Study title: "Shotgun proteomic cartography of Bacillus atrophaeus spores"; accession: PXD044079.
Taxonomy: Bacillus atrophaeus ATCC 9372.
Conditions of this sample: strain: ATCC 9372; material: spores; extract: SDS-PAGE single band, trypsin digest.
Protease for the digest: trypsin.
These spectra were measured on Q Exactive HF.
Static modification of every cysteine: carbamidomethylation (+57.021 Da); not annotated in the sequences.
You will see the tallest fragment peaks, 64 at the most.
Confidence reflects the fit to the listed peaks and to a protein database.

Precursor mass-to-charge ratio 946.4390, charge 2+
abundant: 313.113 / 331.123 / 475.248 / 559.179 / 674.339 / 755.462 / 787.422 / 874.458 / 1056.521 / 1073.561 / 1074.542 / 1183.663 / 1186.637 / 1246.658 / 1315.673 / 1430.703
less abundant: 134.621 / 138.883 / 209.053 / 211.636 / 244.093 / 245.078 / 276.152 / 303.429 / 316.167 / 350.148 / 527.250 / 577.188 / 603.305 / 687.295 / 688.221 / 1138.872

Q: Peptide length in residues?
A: It has 17 residues.

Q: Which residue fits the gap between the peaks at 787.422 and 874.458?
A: That is a gap of 87.036, so it matches serine (S) (residue mass 87.032).

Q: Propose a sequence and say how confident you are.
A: ENSMDEIQASIAQAQEK
P(correct): 99%

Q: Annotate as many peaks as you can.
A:
244.093 → b2
276.152 → y2
313.113 → b3-H2O
331.123 → b3
475.248 → y4
559.179 → b5-H2O
577.188 → b5
603.305 → y5
674.339 → y6
688.221 → b6-H2O
787.422 → y7
874.458 → y8
1056.521 → y10-NH3
1073.561 → y10
1186.637 → y11
1315.673 → y12
1430.703 → y13

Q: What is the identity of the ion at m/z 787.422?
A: Assignment for m/z 787.422: y7, i.e. the last 7 residues (IAQAQEK), charge 1+.

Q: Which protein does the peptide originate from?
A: DinB family protein (BATR1942_08440, A0ABN3Z988), residues 100 to 116.